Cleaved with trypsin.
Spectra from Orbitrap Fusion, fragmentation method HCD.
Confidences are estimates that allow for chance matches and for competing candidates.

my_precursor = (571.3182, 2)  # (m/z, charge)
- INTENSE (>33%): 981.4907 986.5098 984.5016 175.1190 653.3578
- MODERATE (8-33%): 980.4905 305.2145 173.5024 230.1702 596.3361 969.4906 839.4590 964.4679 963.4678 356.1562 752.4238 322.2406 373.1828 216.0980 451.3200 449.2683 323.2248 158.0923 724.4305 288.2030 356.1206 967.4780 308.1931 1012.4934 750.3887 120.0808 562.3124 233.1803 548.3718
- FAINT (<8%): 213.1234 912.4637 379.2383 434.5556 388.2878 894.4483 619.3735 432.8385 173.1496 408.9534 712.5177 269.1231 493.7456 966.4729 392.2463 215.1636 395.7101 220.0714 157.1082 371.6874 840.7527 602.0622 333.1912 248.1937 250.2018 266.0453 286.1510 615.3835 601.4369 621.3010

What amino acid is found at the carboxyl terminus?
R, arginine.

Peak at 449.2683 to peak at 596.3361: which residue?
The step is 147.0678; phenylalanine (F) has residue mass 147.0684 and matches it.

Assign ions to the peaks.
175.1190 = y(1) +R | 750.3887 = y(7) | 392.2463 = b(1) +[TMTpro]-S | 449.2683 = b(2) +G | 596.3361 = b(3) +F | 653.3578 = b(4) +G | 752.4238 = b(5) +V | 839.4590 = b(6) +S | 157.1082 = y(1)-H2O | 158.0923 = y(1)-NH3 | 286.1510 = y(2)-NH3 | 373.1828 = y(3)-NH3 | 724.4305 = a(5) | 562.3124 = p-H2O(2+) | 120.0808 = imm. F | 305.2145 = intact tag

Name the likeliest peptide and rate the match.
1. [TMTpro]-SGFGVSQR, 0.99

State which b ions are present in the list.
b1, b2, b3, b4, b5 and b6.